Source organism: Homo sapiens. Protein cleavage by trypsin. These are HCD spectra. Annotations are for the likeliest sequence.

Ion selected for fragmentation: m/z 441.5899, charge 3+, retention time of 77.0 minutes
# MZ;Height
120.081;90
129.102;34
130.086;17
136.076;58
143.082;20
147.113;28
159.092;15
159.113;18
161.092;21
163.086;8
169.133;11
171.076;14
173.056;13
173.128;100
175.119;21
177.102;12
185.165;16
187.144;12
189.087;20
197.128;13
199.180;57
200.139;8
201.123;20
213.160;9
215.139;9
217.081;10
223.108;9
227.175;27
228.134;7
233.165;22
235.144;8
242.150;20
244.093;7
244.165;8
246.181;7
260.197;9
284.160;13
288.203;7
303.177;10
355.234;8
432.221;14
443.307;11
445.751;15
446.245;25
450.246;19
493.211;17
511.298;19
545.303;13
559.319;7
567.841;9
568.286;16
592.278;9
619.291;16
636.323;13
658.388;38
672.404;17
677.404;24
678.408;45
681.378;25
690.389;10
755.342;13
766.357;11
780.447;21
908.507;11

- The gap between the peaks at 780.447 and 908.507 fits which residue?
  Delta = 128.060; match: glutamine (Q) (residue mass 128.059).

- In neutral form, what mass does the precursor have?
  The calculation (m/z − 1.00728) × 3 returns 1321.748 Da.

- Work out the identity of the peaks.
  175.119	y1
303.177	y2
681.378	y5
780.447	y6
908.507	y7
511.298	y8(2+)
567.841	y9(2+)
189.087	b2
446.245	y7-NH3(2+)
171.076	b2-H2O
284.160	b3-H2O
161.092	a2

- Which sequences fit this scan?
  STLLQVLQHQR, firm, 99%

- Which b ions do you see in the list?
  b2.

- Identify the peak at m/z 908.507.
  The peak at m/z 908.507 is assigned to y7, which represents the last 7 residues (QVLQHQR), charge 1+.